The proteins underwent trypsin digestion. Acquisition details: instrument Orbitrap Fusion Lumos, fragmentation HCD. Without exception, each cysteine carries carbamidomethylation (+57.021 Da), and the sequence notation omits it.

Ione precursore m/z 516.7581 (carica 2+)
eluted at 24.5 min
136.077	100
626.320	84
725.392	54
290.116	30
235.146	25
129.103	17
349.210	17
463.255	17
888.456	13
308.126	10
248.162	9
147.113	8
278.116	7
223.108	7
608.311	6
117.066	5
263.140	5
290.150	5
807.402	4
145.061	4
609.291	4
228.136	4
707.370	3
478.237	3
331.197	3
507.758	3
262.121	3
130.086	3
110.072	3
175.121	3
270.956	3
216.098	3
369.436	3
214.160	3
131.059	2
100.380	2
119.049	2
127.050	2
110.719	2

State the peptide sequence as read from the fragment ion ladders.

The precursor sits at m/z 516.7581 with charge 2+, so the neutral mass is 1031.502 Da.

The y-ion series, read from the C-terminus, with a start of 19.018 (water plus a proton):
y1 147.113: +128.095 = K
y2 248.162: +101.049 = T
y3 349.210: +101.048 = T
y4 463.255: +114.045 = N
y5 626.320: +163.065 = Y
y6 725.392: +99.072 = V
y7 888.456: +163.064 = Y
Last y ion to MH+: 144.05 = a mass that would fit G + S

b ladder from the N-terminus, baseline proton = 1.007:
b2 145.061: +144.054 = a mass that would fit G + S
b3 308.126: +163.065 = Y

So far the sequence reads <144.054>YVYNTTK, with masses in place of the unread parts.

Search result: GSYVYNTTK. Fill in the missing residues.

- GS: calculated 144.053, observed 144.054
Its calculated mass is 1031.492 Da, and the precursor gives 1031.502.

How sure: firm, 99%
Assigned peaks: 117.066 a2, 127.050 b2-H2O, 129.103 y1-H2O, 130.086 y1-NH3, 136.077 imm Y, 145.061 b2, 147.113 y1, 216.098 internal NT, 235.146 internal YV-CO, 248.162 y2, 263.140 internal YV, 278.116 internal YN, 290.116 b3-H2O, 308.126 b3, 331.197 y3-H2O, 349.210 y3, 463.255 y4, 507.758 p-H2O 2+, 608.311 y5-H2O, 609.291 y5-NH3, 626.320 y5, 707.370 y6-H2O, 725.392 y6, 888.456 y7